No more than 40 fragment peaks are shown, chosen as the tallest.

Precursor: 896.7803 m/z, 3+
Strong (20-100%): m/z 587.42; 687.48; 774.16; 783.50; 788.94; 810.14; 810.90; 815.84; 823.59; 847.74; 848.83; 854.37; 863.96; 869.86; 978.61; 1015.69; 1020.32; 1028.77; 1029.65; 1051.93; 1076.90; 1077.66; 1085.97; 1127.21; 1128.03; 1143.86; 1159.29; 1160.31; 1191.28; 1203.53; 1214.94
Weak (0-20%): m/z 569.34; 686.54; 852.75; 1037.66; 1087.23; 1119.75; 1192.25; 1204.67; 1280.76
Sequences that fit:
* SGVQM[+15.9949]NTNFFHESGLEAHVALKAGK: 0.99
Elemental formula: C117H182N34O37S; Precursor mass error: +2.4 ppm; Organism: Homo sapiens; Measured neutral mass: 2687.319 Da
Peak labels:
569.34  y6-H2O+ or y11++
587.42  y6+
686.54  y7+
774.16  y15++
815.84  y22+++
823.59  y8+
847.74  y16++
1028.77  y19++
1051.93  b19++
1085.97  y20++
1087.23  b20++
1119.75  y11-NH3+
1143.86  b21++
1159.29  y21++
1280.76  y13+

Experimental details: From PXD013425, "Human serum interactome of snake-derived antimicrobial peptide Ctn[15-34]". Sample organism: Homo sapiens. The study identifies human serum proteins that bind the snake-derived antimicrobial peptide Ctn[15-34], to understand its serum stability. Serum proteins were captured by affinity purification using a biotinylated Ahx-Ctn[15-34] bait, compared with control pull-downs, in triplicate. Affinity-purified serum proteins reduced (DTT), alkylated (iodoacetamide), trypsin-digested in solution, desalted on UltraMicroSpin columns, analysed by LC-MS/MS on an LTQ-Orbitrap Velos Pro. Digested with trypsin. Instrument and fragmentation method: LTQ Orbitrap Velos, CID. Expect fragment mass errors of up to 0.5 m/z.